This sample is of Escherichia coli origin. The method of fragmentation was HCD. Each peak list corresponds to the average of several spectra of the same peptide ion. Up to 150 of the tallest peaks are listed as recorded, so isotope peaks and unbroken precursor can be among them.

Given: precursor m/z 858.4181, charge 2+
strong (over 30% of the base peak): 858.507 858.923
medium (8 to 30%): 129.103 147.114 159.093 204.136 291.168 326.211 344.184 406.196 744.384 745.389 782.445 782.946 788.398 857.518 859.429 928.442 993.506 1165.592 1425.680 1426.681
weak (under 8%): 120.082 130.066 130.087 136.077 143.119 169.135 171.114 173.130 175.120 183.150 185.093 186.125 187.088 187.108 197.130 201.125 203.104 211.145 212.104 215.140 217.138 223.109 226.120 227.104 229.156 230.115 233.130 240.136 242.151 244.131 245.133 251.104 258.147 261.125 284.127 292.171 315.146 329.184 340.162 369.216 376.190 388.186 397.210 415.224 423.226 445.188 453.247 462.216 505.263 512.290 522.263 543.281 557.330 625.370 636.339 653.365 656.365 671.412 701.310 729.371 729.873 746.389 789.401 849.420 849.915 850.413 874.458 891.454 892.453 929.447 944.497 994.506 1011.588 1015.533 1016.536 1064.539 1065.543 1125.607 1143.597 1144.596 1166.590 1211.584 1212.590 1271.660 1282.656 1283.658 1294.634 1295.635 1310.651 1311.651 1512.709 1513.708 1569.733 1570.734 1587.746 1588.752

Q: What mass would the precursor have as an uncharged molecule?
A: Computed: 1714.822 Da. Method: (m/z − 1.00728) × 2.

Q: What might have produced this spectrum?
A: Q(-17.03)FWQQARPWVDSGK - secure, 99%

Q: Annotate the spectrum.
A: Imm-F 120.082 | y1-18 129.103 | y1-17 130.087 | y1 147.114 | Imm-W 159.093 | y2-18 186.125 | y2-17 187.108 | y2 204.136 | y3 291.168 | y3+i 292.171 | y4-18 388.186 | y4 406.196 | b3 445.188 | int(FWQ) 462.216 | y5 505.263 | y11^2 636.339 | b5 701.310 | y12^2 729.371 | y12^2+i 729.873 | y7 788.398 | y7+i 789.401 | precursor-18^2 849.420 | precursor-17^2 849.915 | precursor-17^2+i 850.413 | b7 928.442 | b7+i 929.447 | y8 944.497 | y9 1015.533 | y9+i 1016.536 | y10 1143.597 | y10+i 1144.596 | b9 1211.584 | b9+i 1212.590 | y11 1271.660 | a10 1282.656 | a10+i 1283.658 | b10 1310.651 | b10+i 1311.651 | b11 1425.680 | b11+i 1426.681 | b12 1512.709 | b12+i 1513.708 | b13 1569.733 | b13+i 1570.734

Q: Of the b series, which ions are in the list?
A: b3, b5, b7, b9, b10, b11, b12 and b13.

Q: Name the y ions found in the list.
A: y1, y2, y3, y4, y5, y7, y8, y9, y10, y11 and y12.